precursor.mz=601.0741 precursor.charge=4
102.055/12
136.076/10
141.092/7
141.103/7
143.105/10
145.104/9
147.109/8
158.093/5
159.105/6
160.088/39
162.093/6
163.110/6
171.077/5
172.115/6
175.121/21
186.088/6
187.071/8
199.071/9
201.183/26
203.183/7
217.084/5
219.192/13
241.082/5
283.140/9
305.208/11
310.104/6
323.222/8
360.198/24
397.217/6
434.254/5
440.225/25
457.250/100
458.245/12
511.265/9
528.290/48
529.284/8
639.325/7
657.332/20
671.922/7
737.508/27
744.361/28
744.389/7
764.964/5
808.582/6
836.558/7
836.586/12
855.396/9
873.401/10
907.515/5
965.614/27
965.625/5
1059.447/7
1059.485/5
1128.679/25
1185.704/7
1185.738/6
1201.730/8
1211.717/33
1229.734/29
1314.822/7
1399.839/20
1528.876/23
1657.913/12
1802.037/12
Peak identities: 175.121 y1 +R, 360.198 y3 +GQ, 457.250 y4 +P, 528.290 y5 +A, 657.332 y6 +E, 744.361 y7 +S, 873.401 y8 +E, 1059.485 y10 +GE, 737.508 b1 +(itraq8)-K(itraq8), 836.586 b2 +V, 965.625 b3 +E, 1128.679 b4 +Y, 1229.734 b5 +T, 671.922 b6++ +L, 1399.839 b7 +G, 1528.876 b8 +E, 1657.913 b9 +E, 158.093 y1-NH3, 440.225 y4-NH3, 511.265 y5-NH3, 639.325 y6-H2O, 855.396 y8-H2O, 1211.717 b5-H2O, 808.582 a2, 186.088 int(GQ), 187.071 int(GE), 283.140 int(PGQ), 102.055 imm E, 136.076 imm Y
Best match: (itraq8)-K(itraq8)VEYTLGEESEAPGQR - confident
PTMs: an iTRAQ 8-plex tag on the N-terminus and an iTRAQ 8-plex tag on K1 | Precursor error: -3.0 ppm | Bonds covered: 14 of 15 | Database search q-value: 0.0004 | Source protein: Eukaryotic translation initiation factor 4 gamma 1 (Eif4g1, Q6NZJ6) | Organism: Mus musculus | Order not shown by the fragments: G14-Q15

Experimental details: The sample originates from Mus musculus. Peptides were produced with trypsin as the protease. Instrument used: TripleTOF 5600.